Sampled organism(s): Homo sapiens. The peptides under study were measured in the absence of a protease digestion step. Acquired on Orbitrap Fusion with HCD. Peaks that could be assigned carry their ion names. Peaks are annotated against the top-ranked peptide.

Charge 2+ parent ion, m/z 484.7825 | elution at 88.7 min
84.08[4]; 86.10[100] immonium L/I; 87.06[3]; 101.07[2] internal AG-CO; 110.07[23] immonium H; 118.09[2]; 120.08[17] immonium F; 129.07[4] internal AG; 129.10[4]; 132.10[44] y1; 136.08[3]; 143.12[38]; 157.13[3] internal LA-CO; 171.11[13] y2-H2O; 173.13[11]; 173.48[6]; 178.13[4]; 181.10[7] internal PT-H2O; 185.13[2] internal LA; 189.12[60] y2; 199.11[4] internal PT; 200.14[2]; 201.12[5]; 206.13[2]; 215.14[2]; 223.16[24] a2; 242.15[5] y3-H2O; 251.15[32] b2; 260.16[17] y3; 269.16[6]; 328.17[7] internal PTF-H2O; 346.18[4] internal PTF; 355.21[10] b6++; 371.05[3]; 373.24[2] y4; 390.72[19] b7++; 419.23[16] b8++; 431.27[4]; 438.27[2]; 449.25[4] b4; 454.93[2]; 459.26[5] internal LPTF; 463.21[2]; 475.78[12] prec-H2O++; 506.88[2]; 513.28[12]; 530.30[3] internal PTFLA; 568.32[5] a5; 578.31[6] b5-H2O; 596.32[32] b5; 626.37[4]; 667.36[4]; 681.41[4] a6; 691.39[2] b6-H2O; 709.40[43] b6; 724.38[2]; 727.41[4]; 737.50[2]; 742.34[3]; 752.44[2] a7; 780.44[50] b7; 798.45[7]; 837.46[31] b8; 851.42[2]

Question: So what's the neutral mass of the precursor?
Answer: Result 967.550 Da; calc: (m/z − 1.00728) × 2.

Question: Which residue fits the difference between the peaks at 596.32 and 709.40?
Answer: The difference is 113.08, which corresponds to leucine or isoleucine (L/I), residue mass 113.08.

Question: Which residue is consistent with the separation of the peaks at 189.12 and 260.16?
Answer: Delta = 71.04; match: alanine (A) (residue mass 71.04).

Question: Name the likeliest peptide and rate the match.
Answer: HLPTFLAGL (near certain)

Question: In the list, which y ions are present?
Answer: y1, y2, y3 and y4.